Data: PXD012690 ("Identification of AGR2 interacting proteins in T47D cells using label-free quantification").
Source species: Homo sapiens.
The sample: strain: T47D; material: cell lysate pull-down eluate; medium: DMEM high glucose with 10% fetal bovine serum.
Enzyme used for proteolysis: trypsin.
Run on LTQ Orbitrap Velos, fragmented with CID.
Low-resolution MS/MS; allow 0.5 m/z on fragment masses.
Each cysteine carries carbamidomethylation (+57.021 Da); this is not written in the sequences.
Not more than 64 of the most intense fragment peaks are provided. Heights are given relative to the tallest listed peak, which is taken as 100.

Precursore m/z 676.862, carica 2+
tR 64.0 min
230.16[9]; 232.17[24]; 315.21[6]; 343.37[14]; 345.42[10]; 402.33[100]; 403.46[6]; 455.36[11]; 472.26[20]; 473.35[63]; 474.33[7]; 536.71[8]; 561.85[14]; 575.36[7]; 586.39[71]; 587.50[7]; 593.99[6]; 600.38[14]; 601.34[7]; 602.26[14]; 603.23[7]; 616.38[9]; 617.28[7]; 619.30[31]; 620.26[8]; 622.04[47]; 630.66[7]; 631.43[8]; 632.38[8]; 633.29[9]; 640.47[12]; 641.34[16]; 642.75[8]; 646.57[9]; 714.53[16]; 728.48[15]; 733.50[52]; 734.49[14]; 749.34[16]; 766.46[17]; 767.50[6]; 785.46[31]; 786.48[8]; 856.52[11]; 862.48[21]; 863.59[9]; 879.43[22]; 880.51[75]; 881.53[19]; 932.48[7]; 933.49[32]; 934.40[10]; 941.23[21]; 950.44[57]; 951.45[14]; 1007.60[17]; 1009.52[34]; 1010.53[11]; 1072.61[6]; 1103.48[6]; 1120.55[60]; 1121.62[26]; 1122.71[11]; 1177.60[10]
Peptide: DNLEFFLAGIGR isolated at M+1 90%
Elemental formula: C62H94N16O18 | Matched intensity: 73% | Bond coverage: 10 of 11 | Order not fixed by the main ion series: D1-N2
Assigned peaks:
230.16  b2
232.17  y2
315.21  a3
402.33  y4
403.46  y4 isotope
455.36  y5-H2O or b4-NH3
472.26  b4
473.35  y5
474.33  y5 isotope
561.85  y10^2
586.39  y6
587.50  y6 isotope
602.26  b5-NH3
603.23  b5-NH3 isotope
619.30  b5
620.26  b5 isotope
733.50  y7
734.49  y7 isotope
749.34  b6-NH3
766.46  b6
767.50  b6 isotope
862.48  b7-NH3 or y8-H2O
879.43  b7
880.51  y8
881.53  y8 isotope
932.48  b8-H2O
933.49  b8-NH3
934.40  b8-NH3 isotope
950.44  b8
951.45  b8 isotope
1007.60  b9
1009.52  y9
1010.53  y9 isotope
1103.48  b10-NH3
1120.55  b10
1121.62  b10 isotope
1177.60  b11